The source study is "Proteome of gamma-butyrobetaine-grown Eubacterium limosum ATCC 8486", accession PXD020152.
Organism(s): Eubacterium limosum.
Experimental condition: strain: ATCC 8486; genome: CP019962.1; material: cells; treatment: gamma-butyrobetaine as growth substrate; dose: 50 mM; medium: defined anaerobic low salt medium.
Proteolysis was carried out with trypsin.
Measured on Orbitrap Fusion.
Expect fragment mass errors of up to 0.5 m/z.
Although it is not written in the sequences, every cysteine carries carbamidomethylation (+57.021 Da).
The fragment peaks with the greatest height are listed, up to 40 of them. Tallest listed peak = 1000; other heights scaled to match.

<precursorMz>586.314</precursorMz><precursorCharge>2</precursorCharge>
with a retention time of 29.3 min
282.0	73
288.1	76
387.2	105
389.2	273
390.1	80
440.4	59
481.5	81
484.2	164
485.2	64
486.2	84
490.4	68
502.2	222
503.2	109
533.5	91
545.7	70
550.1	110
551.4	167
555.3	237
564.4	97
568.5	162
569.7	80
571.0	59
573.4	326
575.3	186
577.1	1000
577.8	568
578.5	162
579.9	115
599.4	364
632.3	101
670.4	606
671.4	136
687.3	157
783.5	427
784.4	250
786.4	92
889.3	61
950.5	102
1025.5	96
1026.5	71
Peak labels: {"y5": 599.4, "y6 +A": 670.4, "y7 +L": 783.5, "b3 +N(+0.98)DG": 288.1, "b4 +T": 389.2, "b5 +L": 502.2, "b6 +A": 573.4, "b10": 1025.5, "b5-H2O": 484.2, "b6-H2O": 555.3, "p-H2O++": 577.1, "b4 M+1": 390.1, "y6 M+1": 671.4, "y7 M+1": 784.4, "b10 M+1": 1026.5}
First choice: N(+0.98)DGTLAPELIK [95%]
PTMs: deamidation on N1; Calculated monoisotopic mass: 1170.6132 Da; Share of listed intensity explained: 59%; Cleavages seen: 5 of 10; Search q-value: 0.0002; Protein match: ABC transporter substrate-binding protein (B2M23_13675, A0AAC9QVZ9); Location: 76-86; Species: Eubacterium limosum; Measured neutral mass: 1170.613 Da